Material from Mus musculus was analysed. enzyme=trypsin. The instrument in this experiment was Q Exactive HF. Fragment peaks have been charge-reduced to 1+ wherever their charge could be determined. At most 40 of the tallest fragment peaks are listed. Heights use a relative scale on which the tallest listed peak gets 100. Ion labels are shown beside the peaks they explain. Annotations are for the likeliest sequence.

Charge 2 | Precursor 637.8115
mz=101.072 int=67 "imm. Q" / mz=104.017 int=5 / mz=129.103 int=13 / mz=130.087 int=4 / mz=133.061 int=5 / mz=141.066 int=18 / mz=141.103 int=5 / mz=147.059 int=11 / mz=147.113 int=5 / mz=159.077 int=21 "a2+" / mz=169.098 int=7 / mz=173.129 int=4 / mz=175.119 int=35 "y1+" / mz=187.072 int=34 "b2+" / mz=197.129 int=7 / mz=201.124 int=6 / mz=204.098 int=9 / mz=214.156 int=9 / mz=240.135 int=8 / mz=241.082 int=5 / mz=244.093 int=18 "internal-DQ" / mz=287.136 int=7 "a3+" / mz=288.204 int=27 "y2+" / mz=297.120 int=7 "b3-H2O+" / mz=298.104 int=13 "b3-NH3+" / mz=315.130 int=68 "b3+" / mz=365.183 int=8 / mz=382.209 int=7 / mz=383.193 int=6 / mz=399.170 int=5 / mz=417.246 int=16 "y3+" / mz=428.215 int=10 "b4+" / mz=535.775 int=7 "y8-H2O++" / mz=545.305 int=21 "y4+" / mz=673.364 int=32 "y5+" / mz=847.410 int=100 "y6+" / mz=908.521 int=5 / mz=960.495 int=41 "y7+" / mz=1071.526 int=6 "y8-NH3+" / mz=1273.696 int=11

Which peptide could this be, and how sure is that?
ADQLC(pam)QQELR (90%)